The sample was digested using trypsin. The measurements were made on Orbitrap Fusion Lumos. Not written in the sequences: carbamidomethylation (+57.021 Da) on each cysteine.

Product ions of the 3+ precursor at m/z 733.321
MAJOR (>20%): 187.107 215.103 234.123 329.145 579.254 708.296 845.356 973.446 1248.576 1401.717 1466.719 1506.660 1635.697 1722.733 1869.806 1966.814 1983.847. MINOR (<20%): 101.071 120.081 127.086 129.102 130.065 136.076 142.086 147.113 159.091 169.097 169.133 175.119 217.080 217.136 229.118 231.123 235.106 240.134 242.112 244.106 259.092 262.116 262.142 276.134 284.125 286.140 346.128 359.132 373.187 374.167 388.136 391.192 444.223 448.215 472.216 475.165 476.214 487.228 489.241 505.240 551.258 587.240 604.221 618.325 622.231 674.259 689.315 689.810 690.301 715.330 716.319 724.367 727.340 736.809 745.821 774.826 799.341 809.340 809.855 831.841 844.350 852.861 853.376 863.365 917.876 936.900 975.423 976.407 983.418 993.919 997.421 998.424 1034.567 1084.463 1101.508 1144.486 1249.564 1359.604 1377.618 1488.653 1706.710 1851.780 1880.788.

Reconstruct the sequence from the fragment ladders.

The precursor appears at m/z 733.321 with charge 3+; its neutral mass is 2196.941 Da.

y ladder, read from the C-terminal end, beginning with water plus a proton (19.018):
y1 175.119: +156.101 = R
y3 391.192: +216.073 = tentatively D + T, or E + S, order unknown
y5 579.254: +188.062 = tentatively G + M, or S + T, order unknown
y6 708.296: +129.042 = E
y7 845.356: +137.060 = H
y8 973.446: +128.090 = K
y9 1101.508: +128.062 = Q
y10 1248.576: +147.068 = F
y11 1377.618: +129.042 = E
y12 1506.660: +129.042 = E
y13 1635.697: +129.037 = E
y14 1722.733: +87.036 = S
y15 1869.806: +147.073 = F
y16 1983.847: +114.041 = N
Last y ion to MH+: 214.10 = tentatively D + V, order unknown

b series, N-terminal residue first, counted from a proton (1.007):
b2 215.103: +214.096 = tentatively D + V, order unknown
b3 329.145: +114.042 = N
b4 476.214: +147.069 = F

So far the sequence reads <214.096>NFSEEEFQKHE<188.062><216.073>R, with masses in place of the unread parts.

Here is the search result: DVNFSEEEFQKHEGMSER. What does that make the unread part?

214.096 Da is DV, whose residues add up to 214.095.
188.062 Da is GM, whose residues add up to 188.062.
216.073 Da is SE, whose residues add up to 216.075.
The peptide's calculated mass is 2196.938 Da.

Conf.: firm
What each peak is: immonium Q (101.071), immonium F (120.081), y(1)+ (175.119), a(2)+ (187.107), b(2)+ (215.103), internal SE (217.080), internal NF-CO (234.123), internal FS (235.106), internal EE (259.092), internal NF (262.116), internal FQ (276.134), b(3)+ (329.145), y(3)-NH3+ (374.167), internal EEE (388.136), y(3)+ (391.192), a(4)+ (448.215), internal SEEE (475.165), b(4)+ (476.214), y(8)++ (487.228), y(9)++ (551.258), y(5)+ (579.254), y(11)++ (689.315), y(6)+ (708.296), y(7)+ (845.356), y(14)-H2O++ (852.861), y(8)+ (973.446), y(16)-H2O++ (983.418), y(9)+ (1101.508), y(10)+ (1248.576), y(11)-H2O+ (1359.604), y(11)+ (1377.618), y(12)-H2O+ (1488.653), y(12)+ (1506.660), y(13)+ (1635.697), y(14)+ (1722.733), y(15)-H2O+ (1851.780), y(15)+ (1869.806), y(16)-NH3+ (1966.814), y(16)+ (1983.847)